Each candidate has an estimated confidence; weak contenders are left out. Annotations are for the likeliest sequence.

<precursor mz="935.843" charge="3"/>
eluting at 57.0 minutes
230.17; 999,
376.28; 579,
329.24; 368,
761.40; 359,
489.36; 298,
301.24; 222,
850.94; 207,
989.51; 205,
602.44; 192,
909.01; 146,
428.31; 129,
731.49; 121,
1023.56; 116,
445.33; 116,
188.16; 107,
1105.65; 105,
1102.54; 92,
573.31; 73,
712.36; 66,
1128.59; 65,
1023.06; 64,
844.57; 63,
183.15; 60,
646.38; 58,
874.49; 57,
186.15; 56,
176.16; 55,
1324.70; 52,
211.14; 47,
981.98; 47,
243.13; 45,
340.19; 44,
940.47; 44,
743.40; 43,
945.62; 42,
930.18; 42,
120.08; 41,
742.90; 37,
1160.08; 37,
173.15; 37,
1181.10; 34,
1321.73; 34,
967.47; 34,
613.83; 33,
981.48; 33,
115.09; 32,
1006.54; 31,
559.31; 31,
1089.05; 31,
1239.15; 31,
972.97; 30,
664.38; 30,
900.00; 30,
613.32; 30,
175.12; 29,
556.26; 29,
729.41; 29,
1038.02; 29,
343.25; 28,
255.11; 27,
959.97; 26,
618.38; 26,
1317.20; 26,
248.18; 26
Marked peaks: 376.28 (y1 +K(tmt)), 489.36 (y2 +L), 602.44 (y3 +L), 731.49 (y4 +E), 844.57 (y5 +L), 945.62 (y6 +T), 1105.65 (y7 +C(cam)), 1321.73 (y9 +TD), 909.01 (y13²⁺), 1023.06 (y15²⁺ +LD), 1239.15 (y18²⁺ +VW(diox)D), 329.24 (b1 +(tmt)-V), 428.31 (b2 +V), 646.38 (b3 +W(diox)), 761.40 (b4 +D), 874.49 (b5 +L), 989.51 (b6 +D), 573.31 (b7²⁺ +R), 742.90 (b10²⁺ +PLE), 850.94 (b12²⁺ +TD), 981.48 (b14²⁺ +C(cam)T), 1038.02 (b15²⁺ +L), 1102.54 (b16²⁺ +E), 900.00 (y13-H2O²⁺), 1181.10 (y17-NH3²⁺), 1128.59 (b7-NH3), 613.32 (b8-NH3²⁺), 972.97 (b14-NH3²⁺), 301.24 (a1), 618.38 (a3), 930.18 (p-NH3³⁺), 183.15 (internal PL-CO), 211.14 (internal PL), 243.13 (internal LE), 340.19 (internal PLE), 556.26 (internal PLETD), 230.17 (whole tag), 613.83 (b8-NH3²⁺ M+1), 743.40 (b10²⁺ M+1), 981.98 (b14²⁺ M+1), 1023.56 (y15²⁺ M+1)
Interpretation: (tmt)-VVW(diox)DLDRPLETDC(cam)TLELLK(tmt)
How sure: 90%
Runners-up: n/a
Mods: a TMT 6/10/11-plex tag on the N-terminus, dioxidation on W3, carbamidomethylation on C13 and a TMT 6/10/11-plex tag on K19; Monoisotopic mass: 2804.5036 Da; Matched intensity: 84%; Bond coverage: 15 of 18; Protein: Threonine--tRNA ligase 1, cytoplasmic (Tars1, Q9D0R2); Position in protein: 124-142; Observed mass: 2804.507 Da

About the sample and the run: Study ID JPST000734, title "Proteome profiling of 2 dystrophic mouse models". Source species: Mus musculus. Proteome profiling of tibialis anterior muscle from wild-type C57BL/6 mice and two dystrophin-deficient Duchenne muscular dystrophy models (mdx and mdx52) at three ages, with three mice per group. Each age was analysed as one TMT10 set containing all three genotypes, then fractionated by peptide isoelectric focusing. Experimental condition: strain: C57BL/6 background; material: tibialis anterior muscle; health: mixed: healthy and Duchenne muscular dystrophy models; time: 80 weeks of age; multiplexed genotypes: wild type, mdx, mdx52 (3 mice each); fraction: IEF fraction 23. Digestion: trypsin. Setup: Q Exactive, HCD.